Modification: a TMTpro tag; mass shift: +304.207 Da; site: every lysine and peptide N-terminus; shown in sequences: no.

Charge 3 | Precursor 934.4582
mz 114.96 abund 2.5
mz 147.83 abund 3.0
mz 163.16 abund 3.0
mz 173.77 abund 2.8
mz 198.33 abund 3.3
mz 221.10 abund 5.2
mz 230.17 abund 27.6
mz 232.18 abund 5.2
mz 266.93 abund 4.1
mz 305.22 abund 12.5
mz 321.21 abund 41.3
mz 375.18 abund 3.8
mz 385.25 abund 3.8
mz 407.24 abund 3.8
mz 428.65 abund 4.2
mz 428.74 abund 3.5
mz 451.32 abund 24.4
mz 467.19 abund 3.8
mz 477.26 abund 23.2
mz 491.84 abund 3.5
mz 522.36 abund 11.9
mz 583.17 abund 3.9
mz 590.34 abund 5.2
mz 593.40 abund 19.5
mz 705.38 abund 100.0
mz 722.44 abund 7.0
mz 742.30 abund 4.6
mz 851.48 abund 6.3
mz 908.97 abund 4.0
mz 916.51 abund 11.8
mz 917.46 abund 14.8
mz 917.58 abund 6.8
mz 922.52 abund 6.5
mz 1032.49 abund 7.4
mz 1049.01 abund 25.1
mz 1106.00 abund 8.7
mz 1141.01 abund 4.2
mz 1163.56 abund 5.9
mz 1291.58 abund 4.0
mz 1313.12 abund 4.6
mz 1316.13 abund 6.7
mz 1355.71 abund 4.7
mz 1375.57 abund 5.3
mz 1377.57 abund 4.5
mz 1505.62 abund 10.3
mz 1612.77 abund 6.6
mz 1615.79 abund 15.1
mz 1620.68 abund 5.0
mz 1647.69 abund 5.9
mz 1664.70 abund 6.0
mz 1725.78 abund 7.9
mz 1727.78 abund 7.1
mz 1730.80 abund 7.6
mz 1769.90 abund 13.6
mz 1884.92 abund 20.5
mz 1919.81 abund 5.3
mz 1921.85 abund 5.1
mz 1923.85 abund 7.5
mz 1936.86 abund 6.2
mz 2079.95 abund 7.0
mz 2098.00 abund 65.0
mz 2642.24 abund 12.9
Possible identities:
  GDLDPDDREEGTSSTAEEAAK | high
PTMs: only the fixed ones | Formula: C102[13C]14H187N27[15N]4O48 | Theoretical neutral mass: 2800.3496 Da | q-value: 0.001 | Protein match: Methionine aminopeptidase 2 (Metap2, O08663) | Neutral mass: 2800.353 Da | Residues whose order the peaks leave open: G1-D2, P5-D6, R8-E10, G11-T15
Ion assignments: 305.22 cleaved tag; 451.32 y1; 477.26 b2; 522.36 y2; 590.34 b3; 593.40 y3; 705.38 b4; 722.44 y4; 742.30 int PDDREE; 851.48 y5; 917.46 b6; 922.52 y6; 1032.49 b7; 1049.01 y17++; 1355.71 y11; 1769.90 y14; 1884.92 y15; 2079.95 b17

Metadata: The material is from Mus musculus. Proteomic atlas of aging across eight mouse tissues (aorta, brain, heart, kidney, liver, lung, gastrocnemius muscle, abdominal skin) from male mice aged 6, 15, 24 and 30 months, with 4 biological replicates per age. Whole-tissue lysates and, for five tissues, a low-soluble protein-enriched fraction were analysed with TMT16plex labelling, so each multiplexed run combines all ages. Recorded for this sample: strain: C57BL/6J; genotype: wild type; mixed in run: ages 6, 15, 24 and 30 months. Proteolytic enzyme: trypsin. The experiment used Orbitrap Fusion Lumos as its mass spectrometer.